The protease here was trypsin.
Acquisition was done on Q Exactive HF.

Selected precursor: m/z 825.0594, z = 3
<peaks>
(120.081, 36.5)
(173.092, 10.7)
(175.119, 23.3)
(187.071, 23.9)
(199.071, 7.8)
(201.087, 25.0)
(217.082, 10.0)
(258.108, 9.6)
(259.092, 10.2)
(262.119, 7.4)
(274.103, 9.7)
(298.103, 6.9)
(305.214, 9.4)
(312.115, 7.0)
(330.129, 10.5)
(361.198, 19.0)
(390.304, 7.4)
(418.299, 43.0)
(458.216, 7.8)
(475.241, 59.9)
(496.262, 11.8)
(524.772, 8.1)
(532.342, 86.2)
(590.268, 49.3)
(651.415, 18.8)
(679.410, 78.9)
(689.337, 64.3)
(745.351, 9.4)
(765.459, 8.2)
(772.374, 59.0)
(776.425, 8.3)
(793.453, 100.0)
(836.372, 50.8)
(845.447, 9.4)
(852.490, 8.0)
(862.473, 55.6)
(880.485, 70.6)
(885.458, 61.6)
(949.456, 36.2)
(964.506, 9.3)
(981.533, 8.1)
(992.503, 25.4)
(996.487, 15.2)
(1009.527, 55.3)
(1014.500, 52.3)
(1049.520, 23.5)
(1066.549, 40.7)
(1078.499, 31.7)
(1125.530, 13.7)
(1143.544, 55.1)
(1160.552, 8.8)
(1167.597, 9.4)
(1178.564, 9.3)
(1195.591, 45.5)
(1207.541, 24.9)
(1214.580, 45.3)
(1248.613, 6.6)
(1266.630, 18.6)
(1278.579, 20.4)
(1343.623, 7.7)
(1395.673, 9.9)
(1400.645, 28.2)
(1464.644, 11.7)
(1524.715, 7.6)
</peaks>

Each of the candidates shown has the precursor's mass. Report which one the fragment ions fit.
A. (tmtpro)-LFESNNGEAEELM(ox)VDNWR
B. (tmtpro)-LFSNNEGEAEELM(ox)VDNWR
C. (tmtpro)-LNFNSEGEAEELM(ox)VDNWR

C, i.e. (tmtpro)-LNFNSEGEAEELM(ox)VDNWR. The number of matched b and y ions is 18 for A, 19 for B and 22 for C.

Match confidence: 0.99
Annotation: y1 = 175.12; y2 = 361.20; y3 = 475.24; y4 = 590.27; y5 = 689.34; y6 = 836.37; y7 = 949.46; y8 = 1078.50; y9 = 1207.54; y10 = 1278.58; y12 = 1464.64; b1 = 418.30; b2 = 532.34; b3 = 679.41; b4 = 793.45; b5 = 880.49; b6 = 1009.53; b7 = 1066.55; b8 = 1195.59; b9 = 1266.63; b10 = 1395.67; b11 = 1524.72; y3-17 = 458.22; y6-64 = 772.37; y7-64 = 885.46; y8-64 = 1014.50; y9-64 = 1143.54; y10-64 = 1214.58; y11-64 = 1343.62; y12-64 = 1400.65; b4-17 = 776.43; b5-18 = 862.47; b6-17 = 992.50; b7-17 = 1049.52; b8-17 = 1178.56; b9-18 = 1248.61; a1 = 390.30; a3 = 651.42; a4 = 765.46; a5 = 852.49; a6 = 981.53; a8 = 1167.60; int EA-28 = 173.09; int EG = 187.07; int SE-18 = 199.07; int EA = 201.09; int SE = 217.08; int GEA = 258.11; int EE = 259.09; int NF = 262.12; int SEG = 274.10; int EAE = 330.13; immonium F = 120.08; cleaved tag = 305.21